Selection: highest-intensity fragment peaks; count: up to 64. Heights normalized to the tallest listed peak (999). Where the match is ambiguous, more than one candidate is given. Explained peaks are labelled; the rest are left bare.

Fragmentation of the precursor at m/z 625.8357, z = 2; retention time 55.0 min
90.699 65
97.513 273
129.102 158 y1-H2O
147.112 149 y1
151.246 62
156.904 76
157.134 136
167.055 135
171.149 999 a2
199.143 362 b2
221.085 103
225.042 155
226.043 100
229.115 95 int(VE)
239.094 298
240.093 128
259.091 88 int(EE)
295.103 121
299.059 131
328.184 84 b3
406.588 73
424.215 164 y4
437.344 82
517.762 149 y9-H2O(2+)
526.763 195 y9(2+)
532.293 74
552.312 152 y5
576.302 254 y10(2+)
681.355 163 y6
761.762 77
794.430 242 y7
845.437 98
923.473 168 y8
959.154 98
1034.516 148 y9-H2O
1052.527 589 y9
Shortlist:
#1 VVEELEKGYGK, confident, 99%
Mods: none; Chemical formula: C56H91N13O19; Calculated mass: 1249.6554 Da; Precursor error: +1.1 ppm; Intensity explained: 65%; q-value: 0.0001; Observed mass: 1249.657 Da; Order not fixed by the main ion series: G8-G10

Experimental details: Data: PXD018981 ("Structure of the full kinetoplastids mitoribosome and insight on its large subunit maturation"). Organisms in this study: Leishmania tarentolae and Trypanosoma cruzi cruzi. The proteins underwent trypsin digestion. Instrument: Q Exactive.